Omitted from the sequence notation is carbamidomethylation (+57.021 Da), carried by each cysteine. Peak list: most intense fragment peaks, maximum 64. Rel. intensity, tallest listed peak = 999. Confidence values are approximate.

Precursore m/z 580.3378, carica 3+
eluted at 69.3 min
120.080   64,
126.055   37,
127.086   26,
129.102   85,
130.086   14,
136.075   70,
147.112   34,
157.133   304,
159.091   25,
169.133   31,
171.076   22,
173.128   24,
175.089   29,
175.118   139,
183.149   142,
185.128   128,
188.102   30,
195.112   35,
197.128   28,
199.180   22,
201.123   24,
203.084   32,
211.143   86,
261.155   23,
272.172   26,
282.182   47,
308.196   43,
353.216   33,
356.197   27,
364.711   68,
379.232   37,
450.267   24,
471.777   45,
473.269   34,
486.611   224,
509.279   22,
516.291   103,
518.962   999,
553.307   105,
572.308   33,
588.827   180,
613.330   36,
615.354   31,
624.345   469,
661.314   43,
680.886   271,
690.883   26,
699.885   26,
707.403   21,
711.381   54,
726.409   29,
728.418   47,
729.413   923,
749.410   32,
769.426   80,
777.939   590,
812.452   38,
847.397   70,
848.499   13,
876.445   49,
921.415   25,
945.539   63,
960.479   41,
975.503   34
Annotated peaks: 175.118 = y1; 728.418 = y6; 364.711 = y6++; 471.777 = y8++; 553.307 = y9++; 588.827 = y10++; 624.345 = y11++; 680.886 = y12++; 729.413 = y13++; 486.611 = y13+++; 777.939 = y14++; 518.962 = y14+++; 185.128 = b2; 282.182 = b3; 379.232 = b4; 711.381 = y6-NH3; 356.197 = y6-NH3++; 769.426 = y14-NH3++; 157.133 = a2; 183.149 = internal-IP-CO; 195.112 = internal-PP; 211.143 = internal-IP; 308.196 = internal-IPP; 353.216 = internal-PLAA; 450.267 = internal-PPLAA; 613.330 = internal-PPLAAY; 136.075 = imm. Y
Assignment: AIPPLAAYLTPQATRR
Estimated probability: 99%
Alternative assignments: none found
Chemical formula: C79H131N23O21 | Calculated mass: 1737.9890 Da | Backbone bonds with an ion: 9 of 15 | Observed mass: 1737.992 Da | Residues the ladder does not order: A1-I2, L9-T10, P11-R15

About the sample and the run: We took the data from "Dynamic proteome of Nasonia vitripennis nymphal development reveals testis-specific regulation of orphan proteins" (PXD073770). Organism(s): Nasonia vitripennis. Enzymatic digestion was performed using trypsin. MS/MS acquired on Q Exactive HF.